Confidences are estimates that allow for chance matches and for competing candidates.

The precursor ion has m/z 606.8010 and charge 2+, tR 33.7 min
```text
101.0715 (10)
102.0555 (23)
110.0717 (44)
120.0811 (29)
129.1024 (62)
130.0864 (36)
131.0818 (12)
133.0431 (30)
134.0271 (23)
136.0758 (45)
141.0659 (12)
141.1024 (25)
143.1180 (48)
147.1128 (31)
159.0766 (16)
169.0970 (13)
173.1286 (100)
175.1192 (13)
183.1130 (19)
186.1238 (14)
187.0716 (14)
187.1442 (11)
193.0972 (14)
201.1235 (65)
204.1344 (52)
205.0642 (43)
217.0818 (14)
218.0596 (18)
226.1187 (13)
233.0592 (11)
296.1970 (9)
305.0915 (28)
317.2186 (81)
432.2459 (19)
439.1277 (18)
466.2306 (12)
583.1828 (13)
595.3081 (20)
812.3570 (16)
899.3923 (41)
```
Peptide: LSISGC[Carbamidomethyl]YDLK[Carbamidomethyl] (0.35); alternatively LSISGC[Carbamidomethyl]YD[Carbamidomethyl]LK (0.15); alternatively other (0.50)
Peaks accounted for (best match): immonium C(cam) = 133.0431, immonium Y = 136.0758, a(2) = 173.1286, b(2)-H2O = 183.1130, y(1)-H2O = 186.1238, b(2) = 201.1235, y(1) = 204.1344, int GC[Carbamidomethyl] = 218.0596, b(3)-H2O = 296.1970, int SGC[Carbamidomethyl] = 305.0915, y(2) = 317.2186, y(3) = 432.2459, int C[Carbamidomethyl]YD = 439.1277, y(4) = 595.3081, y(6) = 812.3570, y(7) = 899.3923

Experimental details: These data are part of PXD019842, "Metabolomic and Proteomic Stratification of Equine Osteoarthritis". The sample is from Equus caballus. The sample: material: synovial fluid; extract: native (no depletion). The proteins were cleaved with trypsin. The data come from Q Exactive.